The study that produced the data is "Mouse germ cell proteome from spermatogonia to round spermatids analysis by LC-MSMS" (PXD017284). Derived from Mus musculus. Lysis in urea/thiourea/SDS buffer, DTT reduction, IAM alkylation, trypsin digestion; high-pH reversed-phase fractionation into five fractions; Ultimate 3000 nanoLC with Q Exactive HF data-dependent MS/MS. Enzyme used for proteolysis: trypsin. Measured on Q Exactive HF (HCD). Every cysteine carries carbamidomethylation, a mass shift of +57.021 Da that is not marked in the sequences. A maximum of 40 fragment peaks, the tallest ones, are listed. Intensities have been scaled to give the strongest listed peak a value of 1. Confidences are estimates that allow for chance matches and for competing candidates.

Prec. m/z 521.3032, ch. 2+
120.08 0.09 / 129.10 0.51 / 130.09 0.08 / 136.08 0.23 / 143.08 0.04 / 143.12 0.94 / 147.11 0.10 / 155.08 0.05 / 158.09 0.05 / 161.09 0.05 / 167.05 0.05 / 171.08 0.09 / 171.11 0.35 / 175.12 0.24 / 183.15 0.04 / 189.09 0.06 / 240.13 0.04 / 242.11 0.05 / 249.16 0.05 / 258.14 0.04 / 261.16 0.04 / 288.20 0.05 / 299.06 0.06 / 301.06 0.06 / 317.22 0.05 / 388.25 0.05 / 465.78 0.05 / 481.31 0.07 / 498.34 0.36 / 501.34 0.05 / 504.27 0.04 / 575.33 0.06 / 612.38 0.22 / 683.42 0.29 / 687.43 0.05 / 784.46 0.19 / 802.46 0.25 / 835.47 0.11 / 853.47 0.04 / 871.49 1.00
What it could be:
  AVSTANPLLR: 99%
PTMs: none
Elemental formula: C45H80N14O14
Matched intensity: 65%
Bond coverage: 7 of 9
Protein's organism: Mus musculus
Interpreted peaks:
y8 871.49
a2 143.12
y4 498.34
b2 171.11
y6 683.42
y1 175.12
y5 612.38
y7 784.46
internal ST-H2O 171.08
y4-NH3 481.31
internal ST 189.09
internal ST-CO 161.09
y1-NH3 158.09
y2 288.20
b3-H2O 240.13
b3 258.14